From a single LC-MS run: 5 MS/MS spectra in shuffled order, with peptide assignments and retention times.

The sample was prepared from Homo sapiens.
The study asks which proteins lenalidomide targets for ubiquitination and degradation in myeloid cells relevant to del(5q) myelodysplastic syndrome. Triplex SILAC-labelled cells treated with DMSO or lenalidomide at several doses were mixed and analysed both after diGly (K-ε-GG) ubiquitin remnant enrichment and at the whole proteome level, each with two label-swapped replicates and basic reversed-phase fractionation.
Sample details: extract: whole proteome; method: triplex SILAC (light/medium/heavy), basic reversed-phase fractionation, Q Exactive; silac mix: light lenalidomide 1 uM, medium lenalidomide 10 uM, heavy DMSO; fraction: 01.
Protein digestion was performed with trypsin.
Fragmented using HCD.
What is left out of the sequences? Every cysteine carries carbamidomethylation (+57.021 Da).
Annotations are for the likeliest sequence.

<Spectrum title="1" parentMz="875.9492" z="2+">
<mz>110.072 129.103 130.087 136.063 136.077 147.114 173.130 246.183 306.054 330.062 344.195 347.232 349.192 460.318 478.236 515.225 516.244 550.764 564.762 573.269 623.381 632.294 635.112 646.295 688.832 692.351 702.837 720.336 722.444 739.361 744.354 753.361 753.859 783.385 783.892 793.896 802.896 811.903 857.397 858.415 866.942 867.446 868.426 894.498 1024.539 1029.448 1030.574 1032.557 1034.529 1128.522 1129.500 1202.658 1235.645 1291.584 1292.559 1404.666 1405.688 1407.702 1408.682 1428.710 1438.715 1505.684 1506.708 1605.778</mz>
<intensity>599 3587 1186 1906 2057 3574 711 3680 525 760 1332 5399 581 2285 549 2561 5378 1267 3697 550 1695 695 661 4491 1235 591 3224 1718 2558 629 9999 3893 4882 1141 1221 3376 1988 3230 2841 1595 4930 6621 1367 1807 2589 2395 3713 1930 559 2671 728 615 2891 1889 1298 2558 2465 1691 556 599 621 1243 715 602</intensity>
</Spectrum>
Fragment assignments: y1 (147.114), y2 (246.183), y3 (347.232), y4 (460.318), y5 (623.381), y6 (722.444), y8 (894.498), y11 (1235.645), y13 (1407.702), y15^2+ (783.385), y16^2+ (811.903), b4 (344.195), b6 (516.244), b7 (573.269), b8 (720.336), b9 (857.397), b11 (1029.448), b11^2+ (515.225), b12 (1128.522), b12^2+ (564.762), b13 (1291.584), b13^2+ (646.295), b14 (1404.666), b14^2+ (702.837), b15^2+ (753.361), b16^2+ (802.896), y1-H2O (129.103), y1-NH3 (130.087), y16-NH3 (1605.778), b15-H2O^2+ (744.354), b16-H2O^2+ (793.896), precursor-H2O^2+ (866.942), Imm-H (110.072), Imm-Y (136.077), b15^2+ iso1 (753.859), y15^2+ iso1 (783.892), precursor-H2O^2+ iso1 (867.446)
Putative IDs:
1. KGSAGDGFHGDVYLTVK (99%)
tR = 40.4 min

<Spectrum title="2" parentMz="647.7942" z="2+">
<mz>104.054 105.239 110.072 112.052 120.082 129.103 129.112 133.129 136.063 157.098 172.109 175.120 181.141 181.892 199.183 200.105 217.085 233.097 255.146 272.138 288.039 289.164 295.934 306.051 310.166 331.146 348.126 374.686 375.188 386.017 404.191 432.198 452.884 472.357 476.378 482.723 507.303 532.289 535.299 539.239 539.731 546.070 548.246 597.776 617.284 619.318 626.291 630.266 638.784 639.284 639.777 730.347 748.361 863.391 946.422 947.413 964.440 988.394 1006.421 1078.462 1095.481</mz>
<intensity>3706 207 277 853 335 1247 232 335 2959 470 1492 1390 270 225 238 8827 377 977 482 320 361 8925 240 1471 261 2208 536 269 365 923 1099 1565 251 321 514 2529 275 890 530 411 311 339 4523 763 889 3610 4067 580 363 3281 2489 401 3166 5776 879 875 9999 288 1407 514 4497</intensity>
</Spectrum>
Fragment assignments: y1 (175.120), y2 (289.164), y3 (404.191), y4 (532.289), y5 (619.318), y5^2+ (310.166), y6 (748.361), y6^2+ (374.686), y7 (863.391), y8 (964.440), y8^2+ (482.723), y9 (1095.481), y9^2+ (548.246), y10^2+ (597.776), b2 (200.105), b3 (331.146), b4 (432.198), b9 (1006.421), y2-NH3 (272.138), y6-H2O (730.347), y8-H2O (946.422), y8-NH3 (947.413), y9-NH3 (1078.462), y9-H2O^2+ (539.239), y9-NH3^2+ (539.731), a2 (172.109), precursor-H2O^2+ (638.784), precursor-NH3^2+ (639.284), int(TD) (217.085), int(MT) (233.097), int(MTD) (348.126), Imm-M (104.054)
Putative IDs:
1. (+43.01)-GVMTDESKDNR (99%)
tR = 20.5 min

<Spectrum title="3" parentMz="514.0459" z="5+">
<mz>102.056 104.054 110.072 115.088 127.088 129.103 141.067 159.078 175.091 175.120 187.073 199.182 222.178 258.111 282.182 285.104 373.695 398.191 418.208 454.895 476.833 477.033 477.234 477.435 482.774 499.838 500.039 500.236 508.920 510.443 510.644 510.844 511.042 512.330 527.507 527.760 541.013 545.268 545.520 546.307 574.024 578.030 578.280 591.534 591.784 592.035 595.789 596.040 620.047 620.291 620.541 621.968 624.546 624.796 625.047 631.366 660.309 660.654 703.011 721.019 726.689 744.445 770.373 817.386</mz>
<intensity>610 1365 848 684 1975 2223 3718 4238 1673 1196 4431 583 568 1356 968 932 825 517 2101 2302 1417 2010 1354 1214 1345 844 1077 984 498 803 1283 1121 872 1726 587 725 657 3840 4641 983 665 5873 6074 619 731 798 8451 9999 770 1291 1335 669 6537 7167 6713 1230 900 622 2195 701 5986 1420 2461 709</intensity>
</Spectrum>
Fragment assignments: y1 (175.120), y3 (418.208), y4 (546.307), y6^2+ (373.695), y11^3+ (454.895), y15^3+ (621.968), y16^3+ (660.309), y17^3+ (703.011), y18^3+ (726.689), y19^3+ (770.373), y20^5+ (476.833), y21^5+ (499.838), b2 (187.073), b3 (258.111), a2 (159.078), precursor-H2O^5+ (510.443), precursor-NH3^5+ (510.644), Imm-E (102.056), Imm-M (104.054), y20^5+ iso1 (477.033), y20^5+ iso2 (477.234), y20^5+ iso3 (477.435), y21^5+ iso1 (500.039), y21^5+ iso2 (500.236), precursor-NH3^5+ iso1 (510.844), precursor-NH3^5+ iso2 (511.042)
Putative IDs:
1. ADAMAKDRSEEERTTEAEKNER (99%)
tR = 16.5 min

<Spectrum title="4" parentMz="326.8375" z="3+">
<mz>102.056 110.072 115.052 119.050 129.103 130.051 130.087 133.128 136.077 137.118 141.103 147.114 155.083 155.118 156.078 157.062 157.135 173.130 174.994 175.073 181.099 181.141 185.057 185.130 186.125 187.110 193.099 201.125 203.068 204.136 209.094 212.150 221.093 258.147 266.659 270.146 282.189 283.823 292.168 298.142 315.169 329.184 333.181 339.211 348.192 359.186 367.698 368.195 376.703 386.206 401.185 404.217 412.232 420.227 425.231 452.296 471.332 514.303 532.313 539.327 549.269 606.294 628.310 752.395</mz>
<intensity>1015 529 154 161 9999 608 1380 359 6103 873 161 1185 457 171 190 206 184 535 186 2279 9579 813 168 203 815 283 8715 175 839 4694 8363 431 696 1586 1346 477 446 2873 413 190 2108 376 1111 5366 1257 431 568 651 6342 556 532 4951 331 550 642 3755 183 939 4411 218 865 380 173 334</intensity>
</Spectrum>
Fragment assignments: y1 (147.114), y2 (204.136), y3 (333.181), y4 (404.217), y5 (532.313), y5^2+ (266.659), y6^2+ (348.192), y7 (752.395), y7^2+ (376.703), y8^2+ (425.231), y8^3+ (283.823), y1-H2O (129.103), y1-NH3 (130.087), y2-H2O (186.125), y2-NH3 (187.110), y3-H2O (315.169), y4-H2O (386.206), y5-H2O (514.303), y5-NH3^2+ (258.147), y7-H2O^2+ (367.698), b2-H2O (209.094), b6-H2O (628.310), a1 (102.056), int(PG) (155.083), int(GY-CO) (193.099), int(GY) (221.093), int(YK) (292.168), int(KAE) (329.184), int(GYKA) (420.227), Imm-Y (136.077)
Putative IDs:
1. EPGYKAEGK (99%)
tR = 13.6 min

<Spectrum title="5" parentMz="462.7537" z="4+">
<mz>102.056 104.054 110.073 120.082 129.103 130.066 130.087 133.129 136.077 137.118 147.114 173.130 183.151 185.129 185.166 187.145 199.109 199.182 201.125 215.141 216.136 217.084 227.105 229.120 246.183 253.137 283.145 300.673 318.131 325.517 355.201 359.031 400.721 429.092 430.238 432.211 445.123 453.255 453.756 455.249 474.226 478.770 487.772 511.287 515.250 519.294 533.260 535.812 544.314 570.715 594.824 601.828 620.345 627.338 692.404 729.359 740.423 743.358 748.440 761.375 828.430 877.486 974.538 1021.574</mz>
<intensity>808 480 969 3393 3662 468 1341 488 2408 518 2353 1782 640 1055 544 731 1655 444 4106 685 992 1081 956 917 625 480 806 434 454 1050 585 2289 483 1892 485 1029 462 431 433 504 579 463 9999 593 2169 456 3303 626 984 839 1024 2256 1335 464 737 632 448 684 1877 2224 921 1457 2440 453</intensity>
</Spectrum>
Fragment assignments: y1 (147.114), y2 (246.183), y4 (519.294), y5 (620.345), y6 (748.440), y7 (877.486), y8 (974.538), y8^2+ (487.772), y8^3+ (325.517), y9^2+ (544.314), y10^2+ (601.828), b2 (216.136), b4 (432.211), b5 (533.260), b7 (761.375), y1-H2O (129.103), y1-NH3 (130.087), y7-H2O^2+ (430.238), y8-H2O^2+ (478.770), b2-NH3 (199.109), b5-H2O (515.250), b7-H2O (743.358), int(TL-CO) (187.145), int(LD-CO) (201.125), int(TL) (215.141), int(TD) (217.084), int(PE) (227.105), int(LD) (229.120), int(TDT) (318.131), int(PEK) (355.201), int(PEKTSW) (729.359), Imm-E (102.056)
Putative IDs:
1. SKTDTLDLPEKTSWVK (99%)
tR = 48.0 min